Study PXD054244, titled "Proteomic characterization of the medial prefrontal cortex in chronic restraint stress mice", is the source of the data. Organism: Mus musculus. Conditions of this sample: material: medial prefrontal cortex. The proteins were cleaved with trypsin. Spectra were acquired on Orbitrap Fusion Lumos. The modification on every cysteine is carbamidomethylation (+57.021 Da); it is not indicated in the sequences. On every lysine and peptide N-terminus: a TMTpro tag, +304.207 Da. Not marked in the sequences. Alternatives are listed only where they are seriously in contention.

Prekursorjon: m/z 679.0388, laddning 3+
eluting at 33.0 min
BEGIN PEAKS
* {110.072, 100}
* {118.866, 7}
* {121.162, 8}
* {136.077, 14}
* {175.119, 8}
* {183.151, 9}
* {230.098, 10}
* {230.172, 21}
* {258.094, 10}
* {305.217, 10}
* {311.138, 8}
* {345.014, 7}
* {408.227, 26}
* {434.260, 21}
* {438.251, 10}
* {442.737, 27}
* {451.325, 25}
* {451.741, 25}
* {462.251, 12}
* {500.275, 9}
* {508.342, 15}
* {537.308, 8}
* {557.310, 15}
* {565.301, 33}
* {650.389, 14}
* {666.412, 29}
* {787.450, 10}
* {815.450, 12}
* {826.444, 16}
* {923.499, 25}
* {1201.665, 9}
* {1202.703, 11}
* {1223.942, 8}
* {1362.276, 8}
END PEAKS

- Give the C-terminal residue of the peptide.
  It is lysine (K).

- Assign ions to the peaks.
  451.33 = y1 | 508.34 = y2 | 666.41 = y4 | 826.44 = y5 | 923.50 = y6 | 462.25 = y6²⁺ | 434.26 = b1 | 565.30 = b2 | 815.45 = b4 | 408.23 = b4²⁺ | 451.74 = b5²⁺ | 500.28 = b6²⁺ | 442.74 = b5-H2O²⁺ | 537.31 = a2 | 650.39 = a3 | 787.45 = a4 | 230.10 = PC-CO internal | 258.09 = PC internal | 110.07 = imm H | 305.22 = tag ion

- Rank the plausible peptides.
  EMLHSPLPCTGGK
Match confidence: 99%
Not ruled out: none found